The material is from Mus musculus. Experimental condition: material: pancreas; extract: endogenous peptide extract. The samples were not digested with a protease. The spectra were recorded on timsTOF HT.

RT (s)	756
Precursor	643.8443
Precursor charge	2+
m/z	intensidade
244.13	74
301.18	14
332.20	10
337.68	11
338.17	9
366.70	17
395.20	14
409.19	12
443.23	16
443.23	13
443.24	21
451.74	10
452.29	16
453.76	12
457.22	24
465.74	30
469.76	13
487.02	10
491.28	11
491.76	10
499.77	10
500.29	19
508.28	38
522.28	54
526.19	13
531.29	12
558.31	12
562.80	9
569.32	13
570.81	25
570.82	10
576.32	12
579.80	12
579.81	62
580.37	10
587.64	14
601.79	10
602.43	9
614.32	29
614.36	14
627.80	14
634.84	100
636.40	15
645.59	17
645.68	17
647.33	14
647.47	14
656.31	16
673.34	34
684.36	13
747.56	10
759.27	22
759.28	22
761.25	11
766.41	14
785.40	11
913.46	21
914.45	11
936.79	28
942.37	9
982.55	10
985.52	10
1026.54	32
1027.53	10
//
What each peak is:
  244.13 y2
  409.19 b8^2
  443.24 y8^2
  457.22 b9-NH3^2
  465.74 b9^2
  522.28 b10^2
  558.31 b5
  570.81 b11^2
  614.36 y6
  634.84 parent-H2O^2
  656.31 b6-NH3
  673.34 b6
  913.46 b9-NH3
  1026.54 b10-NH3
Proposed sequence: RSASRDSGLLPQ
Estimated confidence: high
Protein's organism: Mus musculus